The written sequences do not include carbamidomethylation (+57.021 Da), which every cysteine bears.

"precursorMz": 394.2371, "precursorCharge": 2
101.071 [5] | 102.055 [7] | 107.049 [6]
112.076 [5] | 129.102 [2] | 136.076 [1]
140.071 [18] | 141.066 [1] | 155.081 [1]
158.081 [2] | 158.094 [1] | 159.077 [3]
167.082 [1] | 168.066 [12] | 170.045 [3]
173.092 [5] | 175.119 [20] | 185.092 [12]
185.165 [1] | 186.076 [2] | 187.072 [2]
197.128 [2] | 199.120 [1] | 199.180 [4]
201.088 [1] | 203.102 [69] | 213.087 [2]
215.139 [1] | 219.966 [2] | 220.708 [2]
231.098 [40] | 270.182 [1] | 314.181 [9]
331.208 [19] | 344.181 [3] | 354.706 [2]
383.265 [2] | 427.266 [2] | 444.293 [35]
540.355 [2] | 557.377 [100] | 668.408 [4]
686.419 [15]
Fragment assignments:
- 175.12: y1
- 444.29: y4
- 557.38: y5
- 686.42: y6
- 231.10: b2
- 344.18: b3
- 158.09: y1-NH3
- 427.27: y4-NH3
- 540.36: y5-NH3
- 668.41: y6-H2O
- 213.09: b2-H2O
- 203.10: a2
- 270.18: internal LGV
- 383.27: internal LGVI
- 102.06: Imm-E
Top hit: TELGVIR
How sure: 95%
Precursor error: -0.4 ppm
Measured neutral mass: 786.460 Da
Stretches of unproven order: G4-I6

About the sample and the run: The enzyme used for digestion was trypsin. Spectra were acquired on Orbitrap Fusion. Fragment m/z values are singly charged equivalents where a charge could be assigned, and as recorded otherwise.